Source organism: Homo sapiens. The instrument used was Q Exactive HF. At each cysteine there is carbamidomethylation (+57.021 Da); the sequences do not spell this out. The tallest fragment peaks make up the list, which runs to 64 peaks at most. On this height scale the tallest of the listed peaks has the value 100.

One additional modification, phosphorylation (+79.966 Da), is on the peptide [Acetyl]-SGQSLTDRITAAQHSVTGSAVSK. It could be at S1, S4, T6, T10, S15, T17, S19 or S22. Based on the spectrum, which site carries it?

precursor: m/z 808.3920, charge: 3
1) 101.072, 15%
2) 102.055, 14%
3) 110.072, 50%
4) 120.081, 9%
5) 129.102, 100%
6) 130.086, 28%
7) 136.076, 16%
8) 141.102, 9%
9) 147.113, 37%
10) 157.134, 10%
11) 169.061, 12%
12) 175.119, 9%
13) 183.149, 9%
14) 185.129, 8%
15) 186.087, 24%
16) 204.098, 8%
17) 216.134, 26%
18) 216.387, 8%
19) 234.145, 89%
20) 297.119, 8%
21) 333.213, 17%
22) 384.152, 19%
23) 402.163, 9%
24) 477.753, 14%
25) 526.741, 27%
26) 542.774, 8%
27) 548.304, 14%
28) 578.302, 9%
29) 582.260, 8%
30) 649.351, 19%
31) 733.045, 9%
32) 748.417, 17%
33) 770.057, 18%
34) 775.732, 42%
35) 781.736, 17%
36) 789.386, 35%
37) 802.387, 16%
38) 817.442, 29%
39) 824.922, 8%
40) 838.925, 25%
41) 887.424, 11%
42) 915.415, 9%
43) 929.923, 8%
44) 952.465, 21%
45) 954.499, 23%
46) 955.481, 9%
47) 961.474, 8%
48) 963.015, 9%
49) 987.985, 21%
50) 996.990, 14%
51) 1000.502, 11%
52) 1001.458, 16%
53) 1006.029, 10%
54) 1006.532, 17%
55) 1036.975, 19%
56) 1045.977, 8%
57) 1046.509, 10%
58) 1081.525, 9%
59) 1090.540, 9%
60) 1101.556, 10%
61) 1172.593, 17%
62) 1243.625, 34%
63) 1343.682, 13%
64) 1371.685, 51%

The ions y7 at 649.351 and y8 at 748.417 fit S15 and not T17. The site that agrees with y6 at 548.304, y7 at 649.351 and y8 at 748.417 is S15 and not S19. S15 accounts for y10^2+ at 526.741, b12 at 1243.625 and b13 at 1371.685, which T10 cannot do. Modification site S15, peptide [Acetyl]-SGQSLTDRITAAQHS[Phospho]VTGSAVSK.

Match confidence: 0.99
Assignments: 147.113 (y1); 234.145 (y2); 333.213 (y3); 548.304 (y6); 649.351 (y7); 748.417 (y8); 915.415 (y9); 526.741 (y10^2+); 402.163 (b4); 887.424 (b8); 1000.502 (b9); 1101.556 (b10); 1172.593 (b11); 1243.625 (b12); 1371.685 (b13); 1045.977 (b20^2+); 129.102 (y1-H2O); 130.086 (y1-NH3); 216.134 (y2-H2O); 817.442 (y9-H3PO4); 954.499 (y10-H3PO4); 477.753 (y10-H3PO4^2+); 582.260 (y11-NH3^2+); 1006.029 (y20-H3PO4^2+); 169.061 (b2-H2O); 297.119 (b3-H2O); 384.152 (b4-H2O); 542.774 (b10-NH3^2+); 789.386 (b15-H3PO4^2+); 838.925 (b16-H3PO4^2+); 929.923 (b17-NH3^2+); 961.474 (b19-H3PO4^2+); 1001.458 (b19-H2O^2+); 996.990 (b20-H3PO4^2+); 1036.975 (b20-H2O^2+); 102.055 (a1); 1343.682 (a13); 775.732 (precursor-H3PO4^3+); 802.387 (precursor-H2O^3+); 186.087 (internal-GQ); 101.072 (immonium Q); 110.072 (immonium H); 1006.532 (y20-H3PO4^2+ isotope)